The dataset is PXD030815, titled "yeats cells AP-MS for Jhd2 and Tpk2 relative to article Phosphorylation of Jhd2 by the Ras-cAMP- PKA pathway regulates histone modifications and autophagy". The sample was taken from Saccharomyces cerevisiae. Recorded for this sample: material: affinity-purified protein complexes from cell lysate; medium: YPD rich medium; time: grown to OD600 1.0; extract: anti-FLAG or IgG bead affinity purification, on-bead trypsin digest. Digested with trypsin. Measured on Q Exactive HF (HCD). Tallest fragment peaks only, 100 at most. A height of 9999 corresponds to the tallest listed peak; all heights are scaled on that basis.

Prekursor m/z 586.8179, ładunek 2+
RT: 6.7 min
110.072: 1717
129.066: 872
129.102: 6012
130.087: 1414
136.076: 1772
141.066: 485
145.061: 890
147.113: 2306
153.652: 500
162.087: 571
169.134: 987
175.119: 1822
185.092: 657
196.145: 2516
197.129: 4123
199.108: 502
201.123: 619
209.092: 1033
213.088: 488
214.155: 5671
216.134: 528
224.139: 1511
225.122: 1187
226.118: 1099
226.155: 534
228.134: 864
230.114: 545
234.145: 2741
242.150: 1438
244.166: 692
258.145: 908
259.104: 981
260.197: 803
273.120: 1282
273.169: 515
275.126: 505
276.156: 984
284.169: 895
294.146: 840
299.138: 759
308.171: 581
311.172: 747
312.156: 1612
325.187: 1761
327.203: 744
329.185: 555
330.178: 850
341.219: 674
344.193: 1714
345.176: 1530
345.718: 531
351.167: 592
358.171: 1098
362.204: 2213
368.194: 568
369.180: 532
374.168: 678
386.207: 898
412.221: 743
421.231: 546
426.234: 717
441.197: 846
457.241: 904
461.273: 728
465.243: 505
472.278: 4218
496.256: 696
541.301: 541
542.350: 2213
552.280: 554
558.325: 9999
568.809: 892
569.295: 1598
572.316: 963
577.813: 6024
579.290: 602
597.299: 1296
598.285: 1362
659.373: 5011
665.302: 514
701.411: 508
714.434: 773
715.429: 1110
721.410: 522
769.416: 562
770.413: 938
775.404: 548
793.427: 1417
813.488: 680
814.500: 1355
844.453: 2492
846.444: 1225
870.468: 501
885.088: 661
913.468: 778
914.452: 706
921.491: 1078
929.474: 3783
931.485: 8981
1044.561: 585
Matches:
* QLSGQTPVQSK | 99%
Formula: C49H85N15O18; Share of listed intensity explained: 63%; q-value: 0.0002; Measured neutral mass: 1171.621 Da; Specificity: one end was not made by the enzyme
Marked peaks: y1-H2O (129.102), y1-NH3 (130.087), internal SG (145.061), y1 (147.113), internal PV-CO (169.134), internal PV (197.129), internal TP (199.108), internal LS (201.123), a2 (214.155), y2-H2O (216.134), b2-H2O (224.139), b2-NH3 (225.122), internal VQ (228.134), internal QT (230.114), y2 (234.145), b2 (242.150), internal LSG (258.145), internal SGQ (273.120), b3-H2O (311.172), b3-NH3 (312.156), internal PVQ (325.187), b3 (329.185), y3-H2O (344.193), y3-NH3 (345.176), y3 (362.204), b4-H2O (368.194), b4-NH3 (369.180), internal SGQT (374.168), b4 (386.207), internal PVQS (412.221), internal QTPV (426.234), y9-H2O²⁺ (457.241), y4 (461.273), b5-H2O (496.256), y5-NH3 (541.301), y5 (558.325), parent-H2O²⁺ (577.813), b6-H2O (597.299), b6-NH3 (598.285), y6 (659.373), y7-H2O (769.416), b8-H2O (793.427), y8 (844.453), y9-H2O (913.468), y9-NH3 (914.452), y9 (931.485), y10 (1044.561)